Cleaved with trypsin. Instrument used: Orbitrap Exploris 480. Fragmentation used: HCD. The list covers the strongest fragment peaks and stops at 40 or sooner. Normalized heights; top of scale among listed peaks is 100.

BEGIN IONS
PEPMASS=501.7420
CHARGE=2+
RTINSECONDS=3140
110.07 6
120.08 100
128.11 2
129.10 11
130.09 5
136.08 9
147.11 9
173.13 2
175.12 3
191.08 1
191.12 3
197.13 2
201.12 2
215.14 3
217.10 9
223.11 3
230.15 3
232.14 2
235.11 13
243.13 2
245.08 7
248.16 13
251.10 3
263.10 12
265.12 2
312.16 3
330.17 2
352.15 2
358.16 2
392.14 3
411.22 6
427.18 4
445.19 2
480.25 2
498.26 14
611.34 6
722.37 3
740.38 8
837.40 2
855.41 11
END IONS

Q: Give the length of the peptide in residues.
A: Number of residues: 8.

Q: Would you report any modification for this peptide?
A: No modifications to list.

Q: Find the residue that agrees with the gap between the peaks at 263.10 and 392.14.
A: The observed gap, 129.04, agrees with the residue mass of glutamate (E), 129.04.

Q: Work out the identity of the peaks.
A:
147.11 y1 +K
248.16 y2 +T
411.22 y3 +Y
498.26 y4 +S
611.34 y5 +I
740.38 y6 +E
855.41 y7 +D
263.10 b2 +FD
392.14 b3 +E
129.10 y1-H2O
130.09 y1-NH3
230.15 y2-H2O
480.25 y4-H2O
722.37 y6-H2O
837.40 y7-H2O
235.11 a2
173.13 IS-CO internal
201.12 IS internal
215.14 EI-CO internal
223.11 SY-CO internal
243.13 EI internal
245.08 DE internal
251.10 SY internal
265.12 YT internal
312.16 EIS-H2O internal
330.17 EIS internal
352.15 SYT internal
358.16 DEI internal
445.19 DEIS internal
120.08 Imm-F
136.08 Imm-Y

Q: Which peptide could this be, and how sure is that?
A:
- FDEISYTK (prob. 99%)

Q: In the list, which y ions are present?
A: y1, y2, y3, y4, y5, y6 and y7.

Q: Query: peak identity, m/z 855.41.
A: m/z 855.41 represents y7, namely the last 7 residues (DEISYTK), charge 1+.